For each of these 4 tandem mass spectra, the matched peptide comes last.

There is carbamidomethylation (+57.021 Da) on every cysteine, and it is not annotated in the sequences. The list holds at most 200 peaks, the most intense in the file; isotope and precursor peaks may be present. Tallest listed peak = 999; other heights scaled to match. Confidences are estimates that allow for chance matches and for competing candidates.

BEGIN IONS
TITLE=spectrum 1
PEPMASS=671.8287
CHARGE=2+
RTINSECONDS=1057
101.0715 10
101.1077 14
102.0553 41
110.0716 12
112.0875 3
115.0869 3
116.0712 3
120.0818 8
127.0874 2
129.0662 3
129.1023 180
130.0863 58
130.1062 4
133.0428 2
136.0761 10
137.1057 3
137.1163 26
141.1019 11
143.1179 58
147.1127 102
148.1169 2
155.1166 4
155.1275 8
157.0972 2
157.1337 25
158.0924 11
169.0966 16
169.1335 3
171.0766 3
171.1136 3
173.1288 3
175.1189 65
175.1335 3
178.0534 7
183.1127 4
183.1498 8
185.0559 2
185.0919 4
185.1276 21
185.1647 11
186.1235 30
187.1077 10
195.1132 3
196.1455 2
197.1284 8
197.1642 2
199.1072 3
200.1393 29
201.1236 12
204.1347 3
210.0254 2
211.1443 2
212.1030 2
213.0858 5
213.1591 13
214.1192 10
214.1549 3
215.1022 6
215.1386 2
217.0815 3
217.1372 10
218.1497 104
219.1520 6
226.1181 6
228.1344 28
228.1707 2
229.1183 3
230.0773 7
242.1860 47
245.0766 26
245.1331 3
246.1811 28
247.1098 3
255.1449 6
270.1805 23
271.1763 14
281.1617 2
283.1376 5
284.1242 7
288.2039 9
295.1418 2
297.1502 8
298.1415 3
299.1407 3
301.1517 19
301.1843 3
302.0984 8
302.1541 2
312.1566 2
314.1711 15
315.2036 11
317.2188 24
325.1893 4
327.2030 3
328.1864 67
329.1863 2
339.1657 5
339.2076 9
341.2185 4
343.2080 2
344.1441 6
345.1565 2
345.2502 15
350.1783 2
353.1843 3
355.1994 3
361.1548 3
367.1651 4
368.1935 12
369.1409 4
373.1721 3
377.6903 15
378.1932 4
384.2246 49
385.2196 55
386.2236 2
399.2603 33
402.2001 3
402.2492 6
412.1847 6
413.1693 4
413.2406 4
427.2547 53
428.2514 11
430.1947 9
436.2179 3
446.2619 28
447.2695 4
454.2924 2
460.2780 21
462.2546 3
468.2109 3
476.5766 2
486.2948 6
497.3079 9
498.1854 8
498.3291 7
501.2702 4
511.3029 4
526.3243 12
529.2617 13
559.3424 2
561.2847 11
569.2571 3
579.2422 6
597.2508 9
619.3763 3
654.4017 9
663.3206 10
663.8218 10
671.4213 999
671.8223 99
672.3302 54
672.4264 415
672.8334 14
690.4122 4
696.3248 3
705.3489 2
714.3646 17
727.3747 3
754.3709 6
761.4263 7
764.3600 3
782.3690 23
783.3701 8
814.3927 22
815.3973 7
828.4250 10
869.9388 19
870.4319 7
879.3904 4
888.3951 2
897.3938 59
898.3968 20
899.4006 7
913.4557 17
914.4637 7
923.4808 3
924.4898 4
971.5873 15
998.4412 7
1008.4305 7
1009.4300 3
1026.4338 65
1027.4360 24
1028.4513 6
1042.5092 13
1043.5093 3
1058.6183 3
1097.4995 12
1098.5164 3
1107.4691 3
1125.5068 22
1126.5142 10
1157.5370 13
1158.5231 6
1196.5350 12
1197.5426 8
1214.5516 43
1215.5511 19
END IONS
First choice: KGDEVD(-18.01)GVDEVAK
Reliability: very likely, 85%
Precursor mass error: +1.2 ppm
Species: Homo sapiens
Neutral mass: 1341.643 Da
Ions assigned: 101.11 is a1, 102.06 is imm. E, 129.10 is y1-H2O, 130.09 is y1-NH3, 130.11 is y1-H2O 13C, 147.11 is y1, 148.12 is y1 13C, 169.10 is b2-NH3, 186.12 is b2, 200.14 is y2-H2O, 201.12 is y2-NH3, 218.15 is y2, 219.15 is y2 13C, 283.14 is b3-H2O, 284.12 is b3-NH3, 301.15 is b3, 302.10 is int(GDE), 302.15 is b3 13C, 317.22 is y3, 344.14 is int(DEV), 353.18 is int(VD(-18.01)GV), 369.14 is int(D(-18.01)GVD), 402.20 is a4, 412.18 is b4-H2O, 413.17 is b4-NH3, 428.25 is y4-H2O, 430.19 is b4, 446.26 is y4, 447.27 is y4 13C, 501.27 is a5, 529.26 is b5, 561.28 is y5, 663.32 is p-NH3 2+, 663.82 is p-NH3 2+ 13C, 671.82 is p 2+, 672.33 is p 2+ 13C, 672.83 is p 2+ 13C2, 754.37 is a8, 764.36 is b8-H2O, 782.37 is b8, 783.37 is b8 13C, 814.39 is y8, 815.40 is y8 13C, 879.39 is b9-H2O, 897.39 is b9, 898.40 is b9 13C, 899.40 is b9 13C2, 913.46 is y9, 914.46 is y9 13C, 998.44 is a10, 1008.43 is b10-H2O, 1009.43 is b10-H2O 13C, 1026.43 is b10, 1027.44 is b10 13C, 1042.51 is y10, 1043.51 is y10 13C, 1125.51 is b11, 1126.51 is b11 13C, 1157.54 is y11, 1196.54 is b12, 1197.54 is b12 13C, 1214.55 is y12, 1215.55 is y12 13C

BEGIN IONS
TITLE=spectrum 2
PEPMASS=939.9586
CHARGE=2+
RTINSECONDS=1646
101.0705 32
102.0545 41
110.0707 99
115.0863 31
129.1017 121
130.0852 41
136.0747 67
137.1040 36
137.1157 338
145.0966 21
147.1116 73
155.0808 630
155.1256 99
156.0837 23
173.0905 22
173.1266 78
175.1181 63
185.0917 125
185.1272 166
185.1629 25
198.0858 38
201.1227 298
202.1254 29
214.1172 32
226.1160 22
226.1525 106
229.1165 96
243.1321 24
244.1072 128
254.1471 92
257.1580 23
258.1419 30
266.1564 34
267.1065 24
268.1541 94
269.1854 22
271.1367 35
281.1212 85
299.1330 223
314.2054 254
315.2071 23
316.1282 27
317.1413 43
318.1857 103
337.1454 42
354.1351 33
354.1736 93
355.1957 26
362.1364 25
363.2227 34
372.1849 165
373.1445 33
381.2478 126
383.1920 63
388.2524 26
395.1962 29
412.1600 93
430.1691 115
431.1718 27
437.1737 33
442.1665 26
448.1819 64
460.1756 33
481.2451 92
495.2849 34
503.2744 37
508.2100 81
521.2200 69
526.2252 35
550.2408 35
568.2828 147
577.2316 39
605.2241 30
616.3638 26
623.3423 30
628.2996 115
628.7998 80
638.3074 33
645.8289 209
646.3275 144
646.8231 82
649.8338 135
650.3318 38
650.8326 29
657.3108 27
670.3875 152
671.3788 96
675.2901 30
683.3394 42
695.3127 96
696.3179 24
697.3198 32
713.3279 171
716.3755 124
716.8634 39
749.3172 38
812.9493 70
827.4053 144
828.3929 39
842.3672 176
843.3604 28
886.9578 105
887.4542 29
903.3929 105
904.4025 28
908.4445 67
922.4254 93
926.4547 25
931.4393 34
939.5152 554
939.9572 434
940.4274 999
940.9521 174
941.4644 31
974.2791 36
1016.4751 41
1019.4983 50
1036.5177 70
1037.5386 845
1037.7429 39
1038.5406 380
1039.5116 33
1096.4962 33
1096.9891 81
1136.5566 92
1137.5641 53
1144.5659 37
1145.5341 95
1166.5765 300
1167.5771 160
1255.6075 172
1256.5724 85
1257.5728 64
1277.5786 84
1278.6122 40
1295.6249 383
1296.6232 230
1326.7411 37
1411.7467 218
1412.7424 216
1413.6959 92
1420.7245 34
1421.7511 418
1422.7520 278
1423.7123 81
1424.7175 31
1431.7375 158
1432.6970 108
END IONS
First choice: GGTTMK(+8.01)EEPLGSGMNPVR(+10.01)
Reliability: near certain, 99%
Precursor mass error: -3.6 ppm
Species: Homo sapiens
Neutral mass: 1877.903 Da
Ions assigned: 102.05 is imm. E, 185.13 is y1, 198.09 is b3-H2O, 258.14 is int(LGS), 299.13 is b4-H2O, 317.14 is b4, 355.20 is int(PLGS), 381.25 is y3, 430.17 is b5-H2O, 431.17 is b5-H2O 13C, 448.18 is b5, 495.28 is y4, 683.34 is y6, 695.31 is b7-H2O, 696.32 is b7-H2O 13C, 713.33 is b7, 716.38 is y13 2+, 827.41 is y8, 842.37 is b8, 931.44 is p-NH3 2+, 939.96 is p 2+, 1037.54 is y10, 1038.54 is y10 13C, 1166.58 is y11, 1167.58 is y11 13C, 1278.61 is y12-NH3, 1295.62 is y12, 1296.62 is y12 13C, 1413.70 is y13-H2O, 1431.74 is y13

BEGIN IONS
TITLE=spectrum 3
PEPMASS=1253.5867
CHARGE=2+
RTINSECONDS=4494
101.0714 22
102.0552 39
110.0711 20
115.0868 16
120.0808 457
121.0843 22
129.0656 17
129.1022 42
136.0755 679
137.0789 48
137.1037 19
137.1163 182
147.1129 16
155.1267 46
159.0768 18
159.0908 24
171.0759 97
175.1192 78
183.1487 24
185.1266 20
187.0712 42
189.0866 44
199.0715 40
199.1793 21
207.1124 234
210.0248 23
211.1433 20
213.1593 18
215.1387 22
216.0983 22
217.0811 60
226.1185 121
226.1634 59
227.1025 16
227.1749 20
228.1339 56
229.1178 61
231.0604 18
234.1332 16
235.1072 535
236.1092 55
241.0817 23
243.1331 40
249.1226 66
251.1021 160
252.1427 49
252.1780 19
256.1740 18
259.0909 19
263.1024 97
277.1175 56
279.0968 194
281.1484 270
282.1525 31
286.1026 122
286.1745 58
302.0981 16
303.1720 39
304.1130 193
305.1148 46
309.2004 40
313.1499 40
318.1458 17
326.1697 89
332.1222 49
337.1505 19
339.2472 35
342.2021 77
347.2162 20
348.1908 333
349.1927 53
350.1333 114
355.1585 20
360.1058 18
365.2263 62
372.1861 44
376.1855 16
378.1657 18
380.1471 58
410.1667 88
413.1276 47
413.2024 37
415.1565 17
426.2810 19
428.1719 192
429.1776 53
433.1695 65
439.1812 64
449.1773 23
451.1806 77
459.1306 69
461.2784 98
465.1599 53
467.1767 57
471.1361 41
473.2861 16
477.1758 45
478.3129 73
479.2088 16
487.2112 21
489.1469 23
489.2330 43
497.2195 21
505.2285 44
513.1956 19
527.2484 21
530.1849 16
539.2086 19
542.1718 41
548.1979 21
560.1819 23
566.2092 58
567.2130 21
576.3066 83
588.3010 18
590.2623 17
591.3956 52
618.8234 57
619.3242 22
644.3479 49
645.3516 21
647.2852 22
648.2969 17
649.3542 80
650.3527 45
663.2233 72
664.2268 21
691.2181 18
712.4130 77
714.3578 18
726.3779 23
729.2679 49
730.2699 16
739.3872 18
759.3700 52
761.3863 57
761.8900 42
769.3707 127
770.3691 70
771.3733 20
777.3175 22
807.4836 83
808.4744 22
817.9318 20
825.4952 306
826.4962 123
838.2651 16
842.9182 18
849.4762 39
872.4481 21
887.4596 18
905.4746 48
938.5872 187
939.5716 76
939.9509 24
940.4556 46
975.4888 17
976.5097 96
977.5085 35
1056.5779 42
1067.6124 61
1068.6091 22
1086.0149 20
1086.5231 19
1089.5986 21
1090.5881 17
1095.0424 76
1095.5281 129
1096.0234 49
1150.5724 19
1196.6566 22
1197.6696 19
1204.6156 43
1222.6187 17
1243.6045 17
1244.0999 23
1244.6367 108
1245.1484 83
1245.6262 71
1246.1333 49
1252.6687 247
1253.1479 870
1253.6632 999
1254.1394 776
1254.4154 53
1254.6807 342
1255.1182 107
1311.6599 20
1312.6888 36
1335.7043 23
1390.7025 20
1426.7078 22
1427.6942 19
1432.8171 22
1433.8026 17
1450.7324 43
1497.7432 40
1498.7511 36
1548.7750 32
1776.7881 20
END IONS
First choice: SFILDK(+8.01)IIEEDDAYDFSTDYV
Reliability: near certain, 99%
Precursor mass error: +0.9 ppm
Species: Homo sapiens
Neutral mass: 2505.159 Da
Ions assigned: 102.06 is imm. E, 120.08 is imm. F, 121.08 is imm. F 13C, 136.08 is imm. Y, 137.08 is imm. Y 13C, 207.11 is a2, 235.11 is b2, 236.11 is b2 13C, 281.15 is y2, 282.15 is y2 13C, 286.10 is int(STD-H2O), 302.10 is int(DDA), 304.11 is int(STD), 305.11 is int(STD) 13C, 342.20 is int(ILD), 348.19 is b3, 349.19 is b3 13C, 350.13 is int(DAY), 360.11 is int(EDD), 365.23 is int(LDK(+8.01)), 378.17 is y3-H2O, 380.15 is int(TDY), 451.18 is int(DFST), 461.28 is b4, 465.16 is int(DDAY), 467.18 is int(STDY), 478.31 is int(ILDK(+8.01)), 479.21 is y4-H2O, 489.15 is int(EEDD), 497.22 is y4, 513.20 is int(YDFS), 576.31 is b5, 712.41 is b6, 807.48 is b7-H2O, 808.47 is b7-NH3, 825.50 is b7, 826.50 is b7 13C, 938.59 is b8, 1067.61 is b9, 1068.61 is b9 13C, 1196.66 is b10, 1197.67 is b10 13C, 1426.71 is b12, 1497.74 is b13, 1498.75 is b13 13C

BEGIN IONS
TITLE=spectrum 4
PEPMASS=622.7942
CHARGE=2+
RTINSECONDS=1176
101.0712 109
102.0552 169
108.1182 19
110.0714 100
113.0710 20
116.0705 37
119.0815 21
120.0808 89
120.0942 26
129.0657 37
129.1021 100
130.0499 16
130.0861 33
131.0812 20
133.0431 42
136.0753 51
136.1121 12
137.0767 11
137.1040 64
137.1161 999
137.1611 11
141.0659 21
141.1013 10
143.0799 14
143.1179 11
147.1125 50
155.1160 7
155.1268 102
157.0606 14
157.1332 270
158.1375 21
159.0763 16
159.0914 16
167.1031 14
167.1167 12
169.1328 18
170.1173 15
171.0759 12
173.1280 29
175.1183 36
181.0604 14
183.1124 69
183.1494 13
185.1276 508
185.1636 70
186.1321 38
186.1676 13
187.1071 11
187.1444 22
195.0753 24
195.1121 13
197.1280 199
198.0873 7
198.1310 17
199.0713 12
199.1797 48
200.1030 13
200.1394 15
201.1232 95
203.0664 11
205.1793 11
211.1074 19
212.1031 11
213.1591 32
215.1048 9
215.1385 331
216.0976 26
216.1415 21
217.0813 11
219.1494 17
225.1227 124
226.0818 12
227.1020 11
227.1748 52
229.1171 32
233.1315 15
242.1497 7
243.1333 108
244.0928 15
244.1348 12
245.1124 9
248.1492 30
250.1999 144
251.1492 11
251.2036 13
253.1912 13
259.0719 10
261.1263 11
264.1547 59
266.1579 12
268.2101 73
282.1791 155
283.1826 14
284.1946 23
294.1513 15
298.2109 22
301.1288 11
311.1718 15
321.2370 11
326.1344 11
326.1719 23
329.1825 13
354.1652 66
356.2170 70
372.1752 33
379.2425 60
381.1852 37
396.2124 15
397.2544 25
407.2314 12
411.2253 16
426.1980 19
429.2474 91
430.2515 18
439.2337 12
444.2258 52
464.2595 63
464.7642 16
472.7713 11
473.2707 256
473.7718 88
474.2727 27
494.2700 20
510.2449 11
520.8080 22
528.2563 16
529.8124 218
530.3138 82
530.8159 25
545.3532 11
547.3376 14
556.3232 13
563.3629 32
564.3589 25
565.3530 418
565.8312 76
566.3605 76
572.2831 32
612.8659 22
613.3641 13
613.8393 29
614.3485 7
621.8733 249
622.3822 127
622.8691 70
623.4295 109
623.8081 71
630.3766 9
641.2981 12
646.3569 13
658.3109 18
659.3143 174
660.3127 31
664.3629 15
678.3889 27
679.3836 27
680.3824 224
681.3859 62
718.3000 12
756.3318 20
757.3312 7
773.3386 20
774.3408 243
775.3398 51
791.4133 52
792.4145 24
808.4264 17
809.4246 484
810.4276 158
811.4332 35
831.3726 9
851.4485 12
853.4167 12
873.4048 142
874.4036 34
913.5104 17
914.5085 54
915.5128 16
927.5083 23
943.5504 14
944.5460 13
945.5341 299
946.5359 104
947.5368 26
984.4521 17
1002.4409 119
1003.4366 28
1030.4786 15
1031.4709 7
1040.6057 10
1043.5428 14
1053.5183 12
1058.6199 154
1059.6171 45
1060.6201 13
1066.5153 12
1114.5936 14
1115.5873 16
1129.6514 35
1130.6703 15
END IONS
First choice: ELEVDSQCVR(+10.01)
Reliability: near certain, 99%
Precursor mass error: -0.3 ppm
Species: Homo sapiens
Neutral mass: 1243.574 Da
Ions assigned: 101.07 is imm. Q, 102.06 is a1, 133.04 is imm. C(cam), 167.12 is y1-H2O, 185.13 is y1, 186.13 is y1 13C, 215.14 is a2, 216.14 is a2 13C, 225.12 is b2-H2O, 243.13 is b2, 244.13 is b2 13C, 284.19 is y2, 354.17 is b3-H2O, 372.18 is b3, 444.23 is y3, 572.28 is y4, 641.30 is y5-H2O, 659.31 is y5, 660.31 is y5 13C, 756.33 is y6-H2O, 757.33 is y6-H2O 13C, 774.34 is y6, 775.34 is y6 13C, 873.40 is y7, 874.40 is y7 13C

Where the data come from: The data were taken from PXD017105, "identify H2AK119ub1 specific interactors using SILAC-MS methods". organism=Homo sapiens. Sample conditions: strain: HEK293T; material: nuclear extract pull-down; extract: mononucleosome pull-down, in-gel digest; bait: H2AK119ub1 mononucleosome and unmodified H2A mononucleosome mixed. Protease used: trypsin. Run on Q Exactive, fragmented with HCD.